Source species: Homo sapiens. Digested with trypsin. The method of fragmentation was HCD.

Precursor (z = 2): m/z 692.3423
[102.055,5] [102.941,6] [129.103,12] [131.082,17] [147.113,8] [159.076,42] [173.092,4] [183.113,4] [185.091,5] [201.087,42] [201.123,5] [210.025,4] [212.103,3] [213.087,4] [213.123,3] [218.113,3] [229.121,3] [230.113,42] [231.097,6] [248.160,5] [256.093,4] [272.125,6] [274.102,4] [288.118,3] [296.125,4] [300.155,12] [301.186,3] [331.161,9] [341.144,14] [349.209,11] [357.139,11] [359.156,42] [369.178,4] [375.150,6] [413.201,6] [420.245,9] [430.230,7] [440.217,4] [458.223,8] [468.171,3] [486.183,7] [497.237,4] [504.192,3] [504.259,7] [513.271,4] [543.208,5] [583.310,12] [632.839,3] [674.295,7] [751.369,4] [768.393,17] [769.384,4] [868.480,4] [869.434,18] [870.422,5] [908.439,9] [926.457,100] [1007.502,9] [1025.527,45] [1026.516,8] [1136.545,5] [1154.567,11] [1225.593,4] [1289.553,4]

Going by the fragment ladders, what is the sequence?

With a charge of 2+, the precursor at m/z 692.3423 amounts to 1382.670 Da as a neutral molecule.

y series | from C-terminus | start H2O + H+ (19.018):
y1 147.113: +128.095 = K
y2 248.160: +101.047 = T
y3 349.209: +101.049 = T
y4 420.245: +71.036 = A
y5 583.310: +163.065 = Y
y7 768.393: +185.083 = a gap that could be A + N, or G + Q
y8 869.434: +101.041 = T
y9 926.457: +57.023 = G
y10 1025.527: +99.070 = V
y11 1154.567: +129.040 = E
y12 1225.593: +71.026 = A
From the final y ion to the whole peptide (MH+): 158.08 = a gap that could be A + S, or G + T

For the b series, read from the N-terminus and start from a proton (1.007):
b2 159.076: +158.069 = a gap that could be A + S, or G + T
b3 230.113: +71.037 = A
b4 359.156: +129.043 = E
b5 458.223: +99.067 = V

Reading, N- to C-terminus: <158.069>AEVGT<185.083>YATTK (unresolved stretches are given as masses).

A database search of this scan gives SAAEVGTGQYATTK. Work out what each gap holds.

158.069: SA, 158.069 by calculation
185.083: GQ, 185.080 by calculation
Total: 1382.668 Da calculated, 1382.670 Da from the precursor.

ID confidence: 0.99
Peak labels:
ion	m/z
immonium E	102.055
y_1-H2O	129.103
a_2	131.082
y_1	147.113
b_2	159.076
internal-AT	173.092
internal-AE	201.087
b_3-H2O	212.103
b_3	230.113
y_2	248.160
internal-AAE	272.125
internal-AEV	300.155
a_4	331.161
b_4-H2O	341.144
y_3	349.209
b_4	359.156
y_4	420.245
a_5	430.230
b_5-H2O	440.217
b_5	458.223
b_6-H2O	497.237
y_10-H2O++	504.259
y_10++	513.271
y_5	583.310
y_7-NH3	751.369
y_7	768.393
y_8	869.434
y_9-H2O	908.439
y_9	926.457
y_10	1025.527
y_11	1154.567
y_12	1225.593